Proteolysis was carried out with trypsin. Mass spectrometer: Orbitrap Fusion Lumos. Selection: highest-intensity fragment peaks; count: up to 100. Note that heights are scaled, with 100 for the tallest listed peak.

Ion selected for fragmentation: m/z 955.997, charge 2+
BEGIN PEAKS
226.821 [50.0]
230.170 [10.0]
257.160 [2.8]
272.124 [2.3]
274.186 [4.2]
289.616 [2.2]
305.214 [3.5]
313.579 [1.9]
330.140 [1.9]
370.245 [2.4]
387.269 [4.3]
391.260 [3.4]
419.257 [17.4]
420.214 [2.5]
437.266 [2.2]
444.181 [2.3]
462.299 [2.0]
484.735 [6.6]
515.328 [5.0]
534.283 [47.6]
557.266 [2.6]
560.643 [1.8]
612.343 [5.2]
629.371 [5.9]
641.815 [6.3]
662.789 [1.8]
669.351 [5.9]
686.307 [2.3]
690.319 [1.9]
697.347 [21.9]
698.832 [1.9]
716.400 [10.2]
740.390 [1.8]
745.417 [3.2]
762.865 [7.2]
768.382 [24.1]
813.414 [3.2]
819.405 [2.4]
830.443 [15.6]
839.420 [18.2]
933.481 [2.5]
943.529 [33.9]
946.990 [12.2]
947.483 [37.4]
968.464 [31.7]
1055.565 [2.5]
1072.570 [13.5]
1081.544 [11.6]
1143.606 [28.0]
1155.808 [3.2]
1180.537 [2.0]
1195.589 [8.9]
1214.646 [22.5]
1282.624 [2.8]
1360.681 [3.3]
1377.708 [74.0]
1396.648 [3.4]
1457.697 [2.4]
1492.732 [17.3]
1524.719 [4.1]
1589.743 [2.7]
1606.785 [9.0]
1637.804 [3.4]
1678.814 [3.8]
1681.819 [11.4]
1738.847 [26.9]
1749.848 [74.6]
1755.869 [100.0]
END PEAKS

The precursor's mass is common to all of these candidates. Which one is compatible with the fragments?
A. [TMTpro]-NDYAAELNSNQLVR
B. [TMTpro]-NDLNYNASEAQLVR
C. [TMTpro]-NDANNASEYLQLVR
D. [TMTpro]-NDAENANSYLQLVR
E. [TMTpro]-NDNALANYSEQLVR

Answer: A

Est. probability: 0.99
Marked peaks:
- 257.160: y2-NH3
- 272.124: int(AAE)
- 274.186: y2
- 305.214: tag ion
- 330.140: int(SNQ)
- 370.245: y3-NH3
- 387.269: y3
- 391.260: a1
- 419.257: b1
- 444.181: int(NSNQ)
- 515.328: y4
- 534.283: b2
- 612.343: y5-NH3
- 629.371: y5
- 669.351: a3
- 697.347: b3
- 716.400: y6
- 740.390: a4
- 768.382: b4
- 813.414: y7-NH3
- 830.443: y7
- 839.420: b5
- 943.529: y8
- 946.990: p-H2O^2
- 947.483: p-NH3^2
- 968.464: b6
- 1072.570: y9
- 1081.544: b7
- 1143.606: y10
- 1195.589: b8
- 1214.646: y11
- 1282.624: b9
- 1360.681: y12-NH3
- 1377.708: y12
- 1492.732: y13
- 1524.719: b11
- 1637.804: b12